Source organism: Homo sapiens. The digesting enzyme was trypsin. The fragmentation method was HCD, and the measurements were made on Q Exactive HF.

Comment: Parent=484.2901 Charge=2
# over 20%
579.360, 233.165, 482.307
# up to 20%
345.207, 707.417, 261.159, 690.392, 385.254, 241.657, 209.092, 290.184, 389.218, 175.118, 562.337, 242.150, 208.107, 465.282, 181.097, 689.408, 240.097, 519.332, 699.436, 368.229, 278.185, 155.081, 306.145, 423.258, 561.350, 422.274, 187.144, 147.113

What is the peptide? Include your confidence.
1. FLQPPPLR	0.99

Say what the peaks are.
y5 579.36; a2 233.17; y4 482.31; y6 707.42; b2 261.16; y6-NH3 690.39; y3 385.25; y4++ 241.66; y5++ 290.18; b3 389.22; y1 175.12; y5-NH3 562.34; LQ internal 242.15; y4-NH3 465.28; y3-NH3 368.23

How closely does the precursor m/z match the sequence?
The deviation from the calculated m/z of 484.2898 is +0.6 ppm.